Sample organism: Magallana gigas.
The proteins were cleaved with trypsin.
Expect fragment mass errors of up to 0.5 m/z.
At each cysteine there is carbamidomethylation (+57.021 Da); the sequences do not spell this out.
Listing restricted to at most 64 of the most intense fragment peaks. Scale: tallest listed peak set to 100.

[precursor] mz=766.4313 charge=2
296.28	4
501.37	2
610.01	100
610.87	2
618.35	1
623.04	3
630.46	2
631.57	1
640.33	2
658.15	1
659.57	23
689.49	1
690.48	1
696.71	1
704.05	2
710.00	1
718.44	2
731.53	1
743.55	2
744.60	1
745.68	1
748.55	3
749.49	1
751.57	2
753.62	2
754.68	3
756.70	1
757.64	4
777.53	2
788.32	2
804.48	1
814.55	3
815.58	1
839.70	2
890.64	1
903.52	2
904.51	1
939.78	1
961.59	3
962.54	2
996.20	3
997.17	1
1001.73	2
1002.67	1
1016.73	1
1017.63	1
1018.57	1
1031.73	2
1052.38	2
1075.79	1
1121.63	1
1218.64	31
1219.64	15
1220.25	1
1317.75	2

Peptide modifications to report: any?
No modification to report.

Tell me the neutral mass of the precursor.
With 1.00728 as the proton mass, (m/z − 1.00728) × 2 = 1530.848 Da.

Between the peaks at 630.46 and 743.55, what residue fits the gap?
Between the peaks lies a gap of 113.09, matching leucine or isoleucine (L/I), for which the residue mass is 113.08.

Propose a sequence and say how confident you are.
ITVPCFALEQILK
Confidence: almost certain, 99%

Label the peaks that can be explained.
630.46: y5, 743.55: y6, 814.55: y7, 961.59: y8, 1218.64: y10, 610.01: y10++, 659.57: y11++, 296.28: b3-H2O, 757.64: prec-H2O++, 631.57: y5 isotope, 744.60: y6 isotope, 815.58: y7 isotope, 962.54: y8 isotope, 1219.64: y10 isotope

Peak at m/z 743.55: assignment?
Assignment for m/z 743.55: y6, i.e. the last 6 residues (LEQILK), charge 1+.

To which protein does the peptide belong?
Methyltransferase FkbM domain-containing protein (A0A8W8N470), residues 340 to 352; the same sequence is also encoded elsewhere (other genes: 3).

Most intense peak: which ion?
Ion y10++ is the peak at m/z 610.01: the last 10 residues (PCFALEQILK), charge 2+.

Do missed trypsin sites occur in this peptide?
There are none.